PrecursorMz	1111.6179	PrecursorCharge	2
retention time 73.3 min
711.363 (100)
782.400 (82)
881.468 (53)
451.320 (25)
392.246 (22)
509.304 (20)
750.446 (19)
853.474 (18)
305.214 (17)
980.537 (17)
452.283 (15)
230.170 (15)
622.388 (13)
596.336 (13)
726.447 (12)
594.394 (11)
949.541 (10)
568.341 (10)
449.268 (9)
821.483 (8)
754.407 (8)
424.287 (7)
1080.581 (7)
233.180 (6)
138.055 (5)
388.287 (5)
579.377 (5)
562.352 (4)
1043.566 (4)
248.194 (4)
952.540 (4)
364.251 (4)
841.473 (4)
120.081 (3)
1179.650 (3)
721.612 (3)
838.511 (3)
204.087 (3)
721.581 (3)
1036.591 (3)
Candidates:
* [+304.2071]-FGIQAQMVTTDFQK[+304.2071] 90%
Chemical formula: C88[13C]14H162N20[15N]4O28S | Calculated mass: 2221.2062 Da | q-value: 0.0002
Identified fragments: 451.320: y1; 509.304: b2; 750.446: b4; 305.214: whole tag; 452.283: b1; 622.388: b3; 726.447: y3; 594.394: a3; 949.541: b6; 821.483: b5; 424.287: a1; 1080.581: b7; 579.377: y2; 562.352: y2-17; 1043.566: y6; 841.473: y4; 120.081: F immonium; 1179.650: b8

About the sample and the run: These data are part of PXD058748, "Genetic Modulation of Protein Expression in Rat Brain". The sample derives from Rattus norvegicus. Conditions of this sample: material: whole brain. Cleaved with trypsin. Instrument: Orbitrap Fusion; fragmentation: HCD.